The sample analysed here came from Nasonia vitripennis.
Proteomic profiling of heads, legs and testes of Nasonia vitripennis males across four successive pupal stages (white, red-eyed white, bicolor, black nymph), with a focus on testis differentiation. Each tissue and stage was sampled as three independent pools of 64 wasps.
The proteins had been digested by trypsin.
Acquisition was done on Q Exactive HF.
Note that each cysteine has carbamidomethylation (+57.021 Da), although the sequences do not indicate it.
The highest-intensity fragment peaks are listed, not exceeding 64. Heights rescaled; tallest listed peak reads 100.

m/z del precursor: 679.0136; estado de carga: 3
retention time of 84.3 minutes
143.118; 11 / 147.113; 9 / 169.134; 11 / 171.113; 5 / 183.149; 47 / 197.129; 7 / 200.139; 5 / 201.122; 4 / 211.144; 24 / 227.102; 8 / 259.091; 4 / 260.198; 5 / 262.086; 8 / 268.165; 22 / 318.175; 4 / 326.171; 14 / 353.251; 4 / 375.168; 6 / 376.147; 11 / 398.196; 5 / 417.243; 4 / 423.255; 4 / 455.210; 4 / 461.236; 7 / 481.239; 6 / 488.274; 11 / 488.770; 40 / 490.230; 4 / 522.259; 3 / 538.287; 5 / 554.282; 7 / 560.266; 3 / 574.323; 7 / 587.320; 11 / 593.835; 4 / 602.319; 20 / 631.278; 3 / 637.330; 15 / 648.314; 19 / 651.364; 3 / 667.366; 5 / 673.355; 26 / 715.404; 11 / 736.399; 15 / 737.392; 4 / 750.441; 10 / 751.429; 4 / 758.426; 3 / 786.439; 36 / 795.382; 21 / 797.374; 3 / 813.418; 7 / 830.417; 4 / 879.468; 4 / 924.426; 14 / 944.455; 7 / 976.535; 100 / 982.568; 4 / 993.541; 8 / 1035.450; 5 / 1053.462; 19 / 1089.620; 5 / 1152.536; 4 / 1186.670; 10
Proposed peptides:
#1 IPDYIIAPVEEFCNNIK, 0.99
Elemental formula: C93H143N21O28S | Monoisotopic mass: 2034.0132 Da | Explained intensity: 42% | Bond coverage: 12 of 16 | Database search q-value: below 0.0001 | Species: Nasonia vitripennis | Neutral mass: 2034.019 Da | Order taken from the database: I1-P2, Y4-I5, C13-N15
Labelled peaks:
147.113,y(1)+
183.149,a(2)+
211.144,b(2)+
260.198,y(2)+
326.171,b(3)+
376.147,internal PDY
398.196,y(6)++
574.323,a(5)+
602.319,b(5)+
648.314,y(5)+
673.355,internal PDYIIA
715.404,b(6)+
786.439,b(7)+
795.382,y(6)+
924.426,y(7)+
982.568,b(9)+
1035.450,y(8)-H2O+
1053.462,y(8)+
1152.536,y(9)+
Looks chimeric with: GLPLPEVLDLYK [z=2] - b(2)+ 171.113, b(3)+ 268.165, y(4)+ 538.287, y(6)+ 750.441, y(8)+ 976.535, y(9)+ 1089.620, y(10)+ 1186.670